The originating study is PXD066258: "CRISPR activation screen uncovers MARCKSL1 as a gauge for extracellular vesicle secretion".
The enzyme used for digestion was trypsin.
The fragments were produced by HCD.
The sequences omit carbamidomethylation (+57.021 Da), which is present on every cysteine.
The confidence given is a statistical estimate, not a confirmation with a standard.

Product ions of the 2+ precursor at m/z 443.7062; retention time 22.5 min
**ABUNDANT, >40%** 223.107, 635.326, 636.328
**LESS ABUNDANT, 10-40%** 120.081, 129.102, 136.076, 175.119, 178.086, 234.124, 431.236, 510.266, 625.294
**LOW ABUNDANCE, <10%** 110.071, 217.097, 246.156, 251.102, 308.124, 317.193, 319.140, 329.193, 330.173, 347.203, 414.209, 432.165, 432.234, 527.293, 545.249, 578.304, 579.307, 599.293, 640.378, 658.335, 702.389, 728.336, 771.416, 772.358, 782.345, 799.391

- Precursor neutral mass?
  In daltons, 885.398, from (m/z − 1.00728) × 2.

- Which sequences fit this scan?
  NFDYTAR
Posterior probability: 0.99
Lower-ranked matches: none found

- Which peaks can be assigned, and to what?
  * 120.08 = Imm-F
* 136.08 = Imm-Y
* 175.12 = y1
* 234.12 = a2
* 246.16 = y2
* 329.19 = y3-H2O
* 330.17 = y3-NH3
* 347.20 = y3
* 510.27 = y4
* 625.29 = y5
* 772.36 = y6

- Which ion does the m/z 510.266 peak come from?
  The identity of the m/z 510.266 peak is y4: the last 4 residues (YTAR), charge 1+.

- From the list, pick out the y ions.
  y1, y2, y3, y4, y5 and y6.

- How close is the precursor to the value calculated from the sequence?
  Calc. m/z 443.7063, error -0.3 ppm.